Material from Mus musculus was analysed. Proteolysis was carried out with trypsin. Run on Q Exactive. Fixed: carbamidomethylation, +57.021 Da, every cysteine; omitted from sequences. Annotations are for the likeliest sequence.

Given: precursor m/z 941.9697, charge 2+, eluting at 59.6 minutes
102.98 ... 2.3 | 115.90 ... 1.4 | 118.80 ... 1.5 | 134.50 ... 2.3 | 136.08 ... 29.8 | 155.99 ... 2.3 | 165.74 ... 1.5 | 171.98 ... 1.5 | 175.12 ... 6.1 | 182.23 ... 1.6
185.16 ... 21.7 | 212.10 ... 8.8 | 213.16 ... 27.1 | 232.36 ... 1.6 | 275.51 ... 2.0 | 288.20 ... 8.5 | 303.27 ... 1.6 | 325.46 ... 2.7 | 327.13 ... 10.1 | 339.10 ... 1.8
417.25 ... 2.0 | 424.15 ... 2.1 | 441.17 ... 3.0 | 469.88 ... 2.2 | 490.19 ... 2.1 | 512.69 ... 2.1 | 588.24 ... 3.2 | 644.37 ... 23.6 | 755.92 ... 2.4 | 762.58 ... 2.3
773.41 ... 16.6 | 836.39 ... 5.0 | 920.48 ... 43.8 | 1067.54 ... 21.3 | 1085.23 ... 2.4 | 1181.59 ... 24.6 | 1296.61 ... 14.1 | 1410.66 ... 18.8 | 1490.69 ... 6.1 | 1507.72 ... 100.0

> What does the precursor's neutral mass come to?
1881.925 Da. Working: subtract the proton mass 1.00728 from the m/z, then multiply by 2.

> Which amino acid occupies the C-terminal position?
R (arginine).

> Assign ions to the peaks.
y12 = 1507.72 | y7 = 920.48 | Imm-Y = 136.08 | b2 = 213.16 | y9 = 1181.59 | y5 = 644.37 | a2 = 185.16 | y8 = 1067.54 | y11 = 1410.66 | y6 = 773.41 | int PND = 327.13 | int PN = 212.10 | y2 = 288.20 | y1 = 175.12 | y12-NH3 = 1490.69 | int PNDNF = 588.24 | int PNDN = 441.17 | int YPND = 490.19 | y3 = 417.25

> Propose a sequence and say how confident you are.
VLYPNDNFFEGK(ac)ELR
Estimated probability: 99%

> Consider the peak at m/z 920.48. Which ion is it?
m/z 920.48, ion y7, the last 7 residues (FEGKELR), charge 1+.